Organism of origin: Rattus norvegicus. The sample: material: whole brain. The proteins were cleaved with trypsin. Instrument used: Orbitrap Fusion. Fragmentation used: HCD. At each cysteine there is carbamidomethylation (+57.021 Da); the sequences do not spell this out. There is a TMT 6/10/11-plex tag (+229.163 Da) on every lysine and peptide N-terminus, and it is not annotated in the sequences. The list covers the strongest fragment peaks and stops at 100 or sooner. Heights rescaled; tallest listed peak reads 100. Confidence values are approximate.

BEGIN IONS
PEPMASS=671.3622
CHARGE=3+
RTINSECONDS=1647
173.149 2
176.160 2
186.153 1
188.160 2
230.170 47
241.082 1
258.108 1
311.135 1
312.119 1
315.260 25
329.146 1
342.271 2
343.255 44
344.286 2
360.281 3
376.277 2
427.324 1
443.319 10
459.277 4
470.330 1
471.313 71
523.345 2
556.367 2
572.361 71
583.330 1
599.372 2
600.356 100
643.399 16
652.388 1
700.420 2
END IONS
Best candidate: SAALQSTQSQEEFK - 90%
Molecular formula: C81[13C]8H144N20[15N]2O30
Monoisotopic mass: 2011.0628 Da
Error: +1.0 ppm
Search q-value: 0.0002
Precursor neutral mass: 2011.065 Da
Order taken from the database: S1-A3, S6-E11
Ions assigned:
230.170 tag ion
376.277 y1+
459.277 b3+
523.345 y2+
572.361 b4+
652.388 y3+
700.420 b5+